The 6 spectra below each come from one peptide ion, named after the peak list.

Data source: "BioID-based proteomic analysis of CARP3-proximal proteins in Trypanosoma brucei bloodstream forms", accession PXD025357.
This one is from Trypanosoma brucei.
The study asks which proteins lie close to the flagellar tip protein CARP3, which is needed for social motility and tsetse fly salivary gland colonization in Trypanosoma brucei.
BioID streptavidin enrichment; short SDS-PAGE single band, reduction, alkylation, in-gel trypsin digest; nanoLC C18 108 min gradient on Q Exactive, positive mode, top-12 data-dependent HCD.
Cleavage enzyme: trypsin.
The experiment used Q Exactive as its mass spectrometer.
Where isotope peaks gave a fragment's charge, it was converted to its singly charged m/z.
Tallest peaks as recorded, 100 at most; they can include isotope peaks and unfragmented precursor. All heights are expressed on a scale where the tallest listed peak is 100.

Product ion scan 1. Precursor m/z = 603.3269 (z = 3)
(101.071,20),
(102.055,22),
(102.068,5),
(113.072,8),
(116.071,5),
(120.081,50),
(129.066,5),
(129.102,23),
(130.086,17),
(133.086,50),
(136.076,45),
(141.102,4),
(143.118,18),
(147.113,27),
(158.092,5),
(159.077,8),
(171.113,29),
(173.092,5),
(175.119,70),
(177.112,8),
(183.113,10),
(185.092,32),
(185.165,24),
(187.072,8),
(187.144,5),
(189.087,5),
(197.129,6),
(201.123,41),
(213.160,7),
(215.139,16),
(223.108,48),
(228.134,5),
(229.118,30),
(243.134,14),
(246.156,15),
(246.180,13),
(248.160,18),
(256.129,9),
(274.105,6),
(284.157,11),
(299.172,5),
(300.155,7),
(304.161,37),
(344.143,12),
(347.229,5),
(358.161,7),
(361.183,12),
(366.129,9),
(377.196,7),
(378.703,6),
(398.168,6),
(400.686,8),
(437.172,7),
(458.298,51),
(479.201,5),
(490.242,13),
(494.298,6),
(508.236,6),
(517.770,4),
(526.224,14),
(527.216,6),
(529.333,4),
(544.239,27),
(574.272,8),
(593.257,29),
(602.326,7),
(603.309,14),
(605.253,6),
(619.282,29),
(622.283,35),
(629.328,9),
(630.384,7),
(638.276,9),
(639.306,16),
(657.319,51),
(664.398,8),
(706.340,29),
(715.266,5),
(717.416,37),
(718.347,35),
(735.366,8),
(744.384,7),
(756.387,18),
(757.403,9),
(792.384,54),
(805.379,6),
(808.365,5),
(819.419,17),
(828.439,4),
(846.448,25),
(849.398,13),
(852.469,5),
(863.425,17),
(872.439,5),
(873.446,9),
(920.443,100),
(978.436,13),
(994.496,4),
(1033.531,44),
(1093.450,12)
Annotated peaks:
- 147.113: y1
- 248.160: y2
- 458.298: y4
- 529.333: y5
- 630.384: y6
- 717.416: y7
- 846.448: y8
- 366.129: b3
- 437.172: b4
- 129.102: y1-H2O
- 130.086: y1-NH3
- 116.071: y2-NH3++
- 828.439: y8-H2O
- 852.469: y16-NH3++
- 223.108: a2
- 102.055: Imm-E
- 136.076: Imm-Y
Top hit: SYDALLSVLESTAPLTK (confident)

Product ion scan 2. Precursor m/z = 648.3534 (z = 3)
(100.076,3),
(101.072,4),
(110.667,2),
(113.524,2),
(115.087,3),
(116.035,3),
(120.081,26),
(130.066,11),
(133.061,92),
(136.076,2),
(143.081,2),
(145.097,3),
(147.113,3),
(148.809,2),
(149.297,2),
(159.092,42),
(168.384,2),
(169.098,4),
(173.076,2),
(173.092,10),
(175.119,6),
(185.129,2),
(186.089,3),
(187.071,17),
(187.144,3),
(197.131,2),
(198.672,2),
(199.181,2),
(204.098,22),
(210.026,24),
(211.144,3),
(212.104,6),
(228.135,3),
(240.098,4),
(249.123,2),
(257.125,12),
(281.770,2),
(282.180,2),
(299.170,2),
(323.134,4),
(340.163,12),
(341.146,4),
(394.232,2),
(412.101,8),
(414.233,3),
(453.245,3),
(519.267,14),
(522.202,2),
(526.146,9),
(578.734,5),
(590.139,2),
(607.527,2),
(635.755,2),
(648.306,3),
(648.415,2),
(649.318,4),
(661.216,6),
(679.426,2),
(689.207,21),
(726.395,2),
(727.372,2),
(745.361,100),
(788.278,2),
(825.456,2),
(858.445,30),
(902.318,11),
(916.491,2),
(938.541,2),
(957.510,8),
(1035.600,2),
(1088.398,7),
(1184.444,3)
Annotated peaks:
- 175.119: y1
- 519.267: y4
- 745.361: y6
- 858.445: y7
- 957.510: y8
- 173.092: b2
- 145.097: a2
- 282.180: int. PAL
- 299.170: int. LNA
- 120.081: Imm-F
- 159.092: Imm-W
Top hit: ATFSPALLNAVLPESWAR (fairly confident)

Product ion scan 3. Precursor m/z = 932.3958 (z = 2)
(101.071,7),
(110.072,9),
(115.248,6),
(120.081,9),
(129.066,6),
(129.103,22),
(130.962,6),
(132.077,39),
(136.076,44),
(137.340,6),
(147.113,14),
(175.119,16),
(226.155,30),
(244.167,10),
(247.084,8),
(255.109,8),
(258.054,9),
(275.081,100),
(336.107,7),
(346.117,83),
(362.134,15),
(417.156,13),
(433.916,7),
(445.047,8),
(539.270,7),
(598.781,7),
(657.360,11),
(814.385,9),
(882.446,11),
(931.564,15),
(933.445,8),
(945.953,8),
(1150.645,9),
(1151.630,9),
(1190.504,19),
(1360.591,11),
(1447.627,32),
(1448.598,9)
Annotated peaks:
- 147.113: y1
- 814.385: y7
- 1190.504: y10
- 1360.591: y12
- 1447.627: y13
- 275.081: b2
- 346.117: b3
- 417.156: b4
- 129.103: y1-H2O
- 258.054: b2-NH3
- 247.084: a2
- 120.081: Imm-F
Top hit: NC(cam)AASGLC(cam)DTFGNMAFK (fairly confident)

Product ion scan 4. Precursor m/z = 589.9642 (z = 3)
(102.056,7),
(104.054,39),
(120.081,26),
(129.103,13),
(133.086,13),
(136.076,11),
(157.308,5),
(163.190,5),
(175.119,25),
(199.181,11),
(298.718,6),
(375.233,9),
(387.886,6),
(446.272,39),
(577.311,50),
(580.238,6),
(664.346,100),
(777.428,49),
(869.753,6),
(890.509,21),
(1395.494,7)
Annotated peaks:
- 175.119: y1
- 375.233: y3
- 446.272: y4
- 577.311: y5
- 664.346: y6
- 777.428: y7
- 890.509: y8
- 102.056: a1
- 104.054: Imm-M
Top hit: ENASTMLMLLSMALSR (fairly confident)

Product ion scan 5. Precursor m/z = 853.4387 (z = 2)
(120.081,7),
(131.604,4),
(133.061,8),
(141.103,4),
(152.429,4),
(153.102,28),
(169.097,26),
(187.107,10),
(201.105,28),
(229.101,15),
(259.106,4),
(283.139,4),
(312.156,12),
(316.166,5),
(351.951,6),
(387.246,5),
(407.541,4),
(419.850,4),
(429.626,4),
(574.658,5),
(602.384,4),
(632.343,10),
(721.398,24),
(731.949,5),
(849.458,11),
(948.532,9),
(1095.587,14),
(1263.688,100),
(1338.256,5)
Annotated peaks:
- 721.398: y6
- 849.458: y7
- 948.532: y8
- 1095.587: y9
- 1263.688: y11
- 632.343: y11++
- 312.156: b3
- 187.107: a2
- 141.103: int. PA-CO
- 169.097: int. PA
- 201.105: int. PM-CO
- 229.101: int. PM
- 316.166: int. PAF
- 120.081: Imm-F
Top hit: DVPMPAFVQALTFNR (fairly confident)

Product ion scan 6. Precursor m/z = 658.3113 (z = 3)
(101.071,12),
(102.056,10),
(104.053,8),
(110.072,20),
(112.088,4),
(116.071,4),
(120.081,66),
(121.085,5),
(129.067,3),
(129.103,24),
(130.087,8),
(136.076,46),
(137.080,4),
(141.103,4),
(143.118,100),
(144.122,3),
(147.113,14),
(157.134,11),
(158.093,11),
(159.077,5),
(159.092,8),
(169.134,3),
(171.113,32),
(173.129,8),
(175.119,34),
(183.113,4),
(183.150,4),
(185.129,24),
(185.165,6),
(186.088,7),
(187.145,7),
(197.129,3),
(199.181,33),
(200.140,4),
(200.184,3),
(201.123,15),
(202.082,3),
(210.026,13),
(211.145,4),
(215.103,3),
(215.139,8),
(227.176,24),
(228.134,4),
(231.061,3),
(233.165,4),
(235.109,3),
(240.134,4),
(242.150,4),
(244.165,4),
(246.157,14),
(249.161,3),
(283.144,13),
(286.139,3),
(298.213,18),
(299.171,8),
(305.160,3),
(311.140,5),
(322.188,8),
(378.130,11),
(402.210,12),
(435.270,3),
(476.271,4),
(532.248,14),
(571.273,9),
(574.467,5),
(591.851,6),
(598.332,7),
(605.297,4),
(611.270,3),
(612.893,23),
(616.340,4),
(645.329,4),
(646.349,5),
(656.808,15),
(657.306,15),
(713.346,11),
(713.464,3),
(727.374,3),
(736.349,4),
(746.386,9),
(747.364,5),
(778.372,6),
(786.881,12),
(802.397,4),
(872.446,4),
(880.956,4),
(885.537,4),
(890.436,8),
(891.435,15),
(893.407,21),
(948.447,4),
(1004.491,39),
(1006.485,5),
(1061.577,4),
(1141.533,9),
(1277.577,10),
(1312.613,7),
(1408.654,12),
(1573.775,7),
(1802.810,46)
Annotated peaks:
- 175.119: y1
- 322.188: y2
- 435.270: y3
- 598.332: y4
- 727.374: y5
- 890.436: y6
- 1004.491: y7
- 1141.533: y8
- 571.273: y8++
- 1312.613: y10
- 713.346: y11++
- 786.881: y12++
- 1802.810: y14
- 171.113: b2
- 286.139: b3
- 158.093: y1-NH3
- 305.160: y2-NH3
- 1408.654: y11-NH3
- 778.372: y12-NH3++
- 893.407: y14-NH3++
- 143.118: a2
- 215.103: int. VD
- 231.061: int. DD
- 378.130: int. DDF
- 102.056: Imm-E
- 110.072: Imm-H
- 112.088: Imm-R-NH3
- 120.081: Imm-F
- 136.076: Imm-Y
- 121.085: Imm-F M+1
- 137.080: Imm-Y M+1
- 144.122: a2 M+1
Top hit: AVDDFLGNHNYEYIFR (confident)